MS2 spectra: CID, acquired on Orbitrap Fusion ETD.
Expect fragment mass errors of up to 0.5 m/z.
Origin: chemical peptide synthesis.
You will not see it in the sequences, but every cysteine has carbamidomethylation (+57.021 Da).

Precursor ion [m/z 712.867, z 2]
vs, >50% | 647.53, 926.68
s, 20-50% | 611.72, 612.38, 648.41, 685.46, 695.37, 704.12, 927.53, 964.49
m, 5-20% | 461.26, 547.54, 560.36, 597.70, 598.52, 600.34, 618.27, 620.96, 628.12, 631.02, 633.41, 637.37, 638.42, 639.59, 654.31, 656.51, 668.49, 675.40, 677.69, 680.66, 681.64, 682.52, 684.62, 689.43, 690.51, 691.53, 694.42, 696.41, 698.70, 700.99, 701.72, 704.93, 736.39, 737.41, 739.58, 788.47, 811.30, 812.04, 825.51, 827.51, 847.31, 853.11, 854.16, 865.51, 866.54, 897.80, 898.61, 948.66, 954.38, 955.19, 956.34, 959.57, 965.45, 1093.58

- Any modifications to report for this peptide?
  Modifications to report: none.

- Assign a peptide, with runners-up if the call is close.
  HLSDAIVEVEEAL
Conf.: confident, 99%

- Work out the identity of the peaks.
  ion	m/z
y4	461.26
y5	560.36
b6	637.37
b12^2	647.53
y6	689.43
precursor-H2O^2	704.12
b7	736.39
b7+i	737.41
y7	788.47
b8	865.51
b8+i	866.54
b9	964.49
b9+i	965.45
b10	1093.58

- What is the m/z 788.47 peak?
  The ion y7 gives the peak at m/z 788.47; it corresponds to the last 7 residues (VEVEEAL), charge 1+.

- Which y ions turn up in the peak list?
  y4, y5, y6 and y7.

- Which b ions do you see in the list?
  b6, b7, b8, b9, b10 and b12.